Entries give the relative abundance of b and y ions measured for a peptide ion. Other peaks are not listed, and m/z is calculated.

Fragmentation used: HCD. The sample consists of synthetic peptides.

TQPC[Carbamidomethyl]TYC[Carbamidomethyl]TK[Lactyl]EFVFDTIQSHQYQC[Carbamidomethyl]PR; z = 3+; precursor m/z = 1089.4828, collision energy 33
[175.119, 945][y1] [230.114, 1000][b2]
[272.172, 434][y2] [327.166, 197][b3]

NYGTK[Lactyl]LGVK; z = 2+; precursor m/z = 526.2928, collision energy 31
[147.113, 246][y1] [246.181, 54][y2]
[278.114, 222][b2] [303.203, 179][y3]
[335.135, 57][b3] [359.229, 6][y6(2+)]
[416.287, 157][y4] [436.183, 9][b4]
[453.240, 4][b8(2+)] [469.271, 50][y8(2+)]
[616.403, 131][y5] [717.451, 192][y6]
[774.472, 1000][y7] [905.473, 1][b8]
[937.535, 71][y8]

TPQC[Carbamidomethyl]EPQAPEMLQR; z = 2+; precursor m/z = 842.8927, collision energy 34
[175.119, 77][y1] [199.108, 45][b2]
[303.178, 30][y2] [327.166, 42][b3]
[416.262, 27][y3] [487.197, 87][b4]
[535.277, 36][y9(2+)] [547.302, 65][y4]
[616.240, 108][b5] [676.345, 15][y5]
[773.397, 356][y6] [792.369, 54][y13(2+)]
[841.351, 11][b7] [844.435, 147][y7]
[912.388, 16][b8] [972.493, 49][y8]
[1069.546, 1000][y9] [1138.483, 4][b10]
[1198.589, 173][y10] [1358.619, 265][y11]
[1486.678, 90][y12]

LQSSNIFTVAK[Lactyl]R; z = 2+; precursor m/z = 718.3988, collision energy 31
[175.119, 213][y1] [242.150, 561][b2]
[329.182, 142][b3] [375.235, 78][y2]
[416.214, 21][b4] [446.272, 218][y3]
[530.257, 78][b5] [545.341, 154][y4]
[554.311, 1][y9(2+)] [643.341, 50][b6]
[646.388, 435][y5] [661.857, 3][y11(2+)]
[790.409, 7][b7] [793.457, 1000][y6]
[906.541, 196][y7] [990.525, 5][b9]
[1020.584, 170][y8] [1107.616, 235][y9]
[1194.648, 987][y10] [1322.706, 11][y11]

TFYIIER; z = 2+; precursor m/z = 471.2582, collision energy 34
[175.119, 414][y1] [249.123, 160][b2]
[304.162, 43][y2] [412.187, 18][b3]
[417.246, 216][y3] [530.330, 304][y4]
[693.393, 1000][y5] [840.461, 54][y6]

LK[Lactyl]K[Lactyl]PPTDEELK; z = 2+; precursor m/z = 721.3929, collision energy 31
[147.113, 79][y1] [260.197, 35][y2]
[314.207, 502][b2] [389.239, 6][y3]
[416.208, 4][y7(2+)] [464.735, 63][y8(2+)]
[514.324, 286][b3] [518.282, 24][y4]
[527.277, 26][b8(2+)] [564.793, 34][y9(2+)]
[633.309, 12][y5] [664.851, 5][y10(2+)]
[734.357, 9][y6] [831.409, 94][y7]
[924.504, 2][b7] [928.462, 1000][y8]
[1128.578, 218][y9] [1182.589, 3][b9]
[1328.694, 4][y10]

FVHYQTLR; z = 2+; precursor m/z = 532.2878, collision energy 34
[175.119, 239][y1] [247.144, 32][b2]
[274.137, 15][b4(2+)] [288.203, 28][y2]
[384.203, 231][b3] [389.251, 77][y3]
[409.219, 1000][y6(2+)] [458.754, 73][y7(2+)]
[517.309, 361][y4] [547.266, 11][b4]
[680.373, 983][y5] [776.373, 84][b6]
[817.432, 628][y6] [916.500, 30][y7]

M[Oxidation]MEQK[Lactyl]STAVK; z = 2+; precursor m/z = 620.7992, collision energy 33
[147.113, 443][y1] [246.181, 230][y2]
[279.083, 448][b2] [317.218, 177][y3]
[353.211, 12][y6(2+)] [368.654, 14][b5(2+)]
[408.126, 318][b3] [417.240, 12][y7(2+)]
[418.266, 221][y4] [505.298, 588][y5]
[536.184, 59][b4] [547.282, 23][y9(2+)]
[705.414, 479][y6] [736.300, 45][b5]
[833.473, 527][y7] [962.515, 1000][y8]
[995.417, 30][b8] [1093.556, 265][y9]

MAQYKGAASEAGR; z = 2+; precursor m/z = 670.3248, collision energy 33
[175.119, 73][y1] [232.140, 50][y2]
[303.178, 77][y3] [432.220, 48][y4]
[519.252, 134][y5] [583.269, 19][b12(2+)]
[590.289, 162][y6] [661.326, 109][y7]
[718.348, 1000][y8]

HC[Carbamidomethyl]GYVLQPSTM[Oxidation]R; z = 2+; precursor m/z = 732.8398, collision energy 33
[175.119, 199][y1] [355.118, 1000][b3]
[368.176, 192][y6(2+)] [607.287, 293][y5]
[735.345, 114][y6] [848.429, 202][y7]
[947.498, 100][y8] [1110.561, 62][y9]
[1167.583, 330][y10]

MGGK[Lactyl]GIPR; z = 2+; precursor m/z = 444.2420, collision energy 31
[175.119, 335][y1] [189.069, 257][b2]
[246.091, 41][b3] [252.118, 3][b5(2+)]
[272.172, 558][y2] [321.700, 85][y5(2+)]
[350.211, 70][y6(2+)] [378.722, 93][y7(2+)]
[385.256, 100][y3] [442.277, 766][y4]
[446.207, 83][b4] [503.228, 31][b5]
[642.393, 80][y5] [699.415, 316][y6]
[756.436, 1000][y7]

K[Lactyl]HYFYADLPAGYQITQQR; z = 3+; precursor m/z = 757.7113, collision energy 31
[175.119, 730][y1] [251.126, 7][b3(2+)]
[266.646, 17][y4(2+)] [303.178, 302][y2]
[323.188, 62][y5(2+)] [338.182, 664][b2]
[387.217, 60][y6(2+)] [431.236, 287][y3]
[441.711, 99][b6(2+)] [468.749, 18][y7(2+)]
[499.224, 186][b7(2+)] [501.246, 357][b3]
[532.284, 1000][y4] [555.766, 11][b8(2+)]
[581.304, 787][y10(2+)] [604.293, 80][b9(2+)]
[637.846, 109][y11(2+)] [639.811, 31][b10(2+)]
[645.368, 949][y5] [648.314, 414][b4]
[668.322, 87][b11(2+)] [695.360, 32][y12(2+)]
[773.426, 587][y6] [811.377, 294][b5]
[882.414, 177][b6] [936.490, 411][y7]
[993.511, 881][y8] [997.441, 781][b7]
[1049.007, 82][b17(2+)] [1064.548, 544][y9]
[1110.526, 998][b8] [1161.601, 834][y10]
[1274.685, 28][y11] [1278.615, 40][b10]
[1335.637, 21][b11] [1498.700, 15][b12]

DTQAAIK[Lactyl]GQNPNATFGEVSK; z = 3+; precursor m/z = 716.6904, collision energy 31
[147.113, 1000][y1] [217.082, 147][b2]
[234.145, 129][y2] [333.213, 89][y3]
[345.140, 162][b3] [400.711, 13][b7(2+)]
[416.178, 415][b4] [462.256, 26][y4]
[487.215, 271][b5] [519.277, 90][y5]
[525.267, 138][y10(2+)] [582.288, 175][y11(2+)]
[598.799, 9][b11(2+)] [600.299, 82][b6]
[655.820, 1][b12(2+)] [666.346, 111][y6]
[674.828, 9][y13(2+)] [767.393, 151][y7]
[774.886, 14][y14(2+)] [800.415, 70][b7]
[815.397, 4][b15(2+)] [838.430, 68][y8]
[857.436, 7][b8] [952.473, 41][y9]
[1017.019, 1][y19(2+)] [1049.526, 169][y10]
[1163.569, 47][y11] [1348.649, 10][y13]